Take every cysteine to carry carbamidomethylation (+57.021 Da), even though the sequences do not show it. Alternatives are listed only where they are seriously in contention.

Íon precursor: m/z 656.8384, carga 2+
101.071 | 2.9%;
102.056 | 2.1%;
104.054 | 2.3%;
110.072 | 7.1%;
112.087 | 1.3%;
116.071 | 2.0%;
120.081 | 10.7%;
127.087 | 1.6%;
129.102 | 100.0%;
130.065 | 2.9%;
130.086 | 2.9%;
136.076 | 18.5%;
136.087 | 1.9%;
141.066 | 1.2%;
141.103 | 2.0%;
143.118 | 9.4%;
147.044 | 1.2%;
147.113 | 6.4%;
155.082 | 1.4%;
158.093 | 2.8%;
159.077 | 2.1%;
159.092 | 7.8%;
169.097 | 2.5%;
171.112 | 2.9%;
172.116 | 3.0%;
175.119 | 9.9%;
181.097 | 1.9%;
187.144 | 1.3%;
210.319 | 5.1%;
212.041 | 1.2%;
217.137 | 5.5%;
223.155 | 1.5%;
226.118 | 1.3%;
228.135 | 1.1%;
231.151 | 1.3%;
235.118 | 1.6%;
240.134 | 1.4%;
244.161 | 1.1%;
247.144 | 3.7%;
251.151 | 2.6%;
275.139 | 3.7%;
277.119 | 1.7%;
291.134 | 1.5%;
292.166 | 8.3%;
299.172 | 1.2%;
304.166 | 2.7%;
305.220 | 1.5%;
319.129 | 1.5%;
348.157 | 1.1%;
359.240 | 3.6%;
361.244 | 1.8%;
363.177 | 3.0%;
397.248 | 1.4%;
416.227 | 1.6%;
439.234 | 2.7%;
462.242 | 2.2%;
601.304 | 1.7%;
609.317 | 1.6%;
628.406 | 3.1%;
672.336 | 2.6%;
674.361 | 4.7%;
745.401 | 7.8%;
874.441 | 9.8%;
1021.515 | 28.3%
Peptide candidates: {"YKFEAWEALR": "confident, 99%"}
Modifications: none
Elemental formula: C63H89N15O16
Matched intensity: 36%
Backbone bonds with an ion: 6 of 9
From protein: Acyl-CoA-binding protein (H16_A2119, Q0K9V3)
Location: 56-65
Taxon: Cupriavidus necator
Precursor neutral mass: 1311.662 Da
Stretches of unproven order: Y1-K2, W6-E7, A8-L9
Ion assignments: y8 1021.515 | imm Y 136.076 | imm F 120.081 | y1 175.119 | y7 874.441 | b2 292.166 | y6 745.401 | imm W 159.092 | y5 674.361 | b2-NH3 275.139 | y3 359.240 | y1-NH3 158.093 | b3 439.234 | imm E 102.056 | imm R-NH3 112.087 | int(FEA) 348.157

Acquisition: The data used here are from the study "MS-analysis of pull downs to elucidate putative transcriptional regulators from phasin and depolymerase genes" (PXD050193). Organism(s): Cupriavidus necator H16. Conditions of this sample: strain: Re2058/pCB113 (derived from H16); material: promoter pull-down eluate from crude protein extract; medium: mineral salts medium with canola oil and urea; treatment: promoter DNA pull-down. Digestion was done with trypsin. Measured on Q Exactive HF. Peaks come from MaxQuant's processed lists, in which most multiply charged fragments are given as 1+.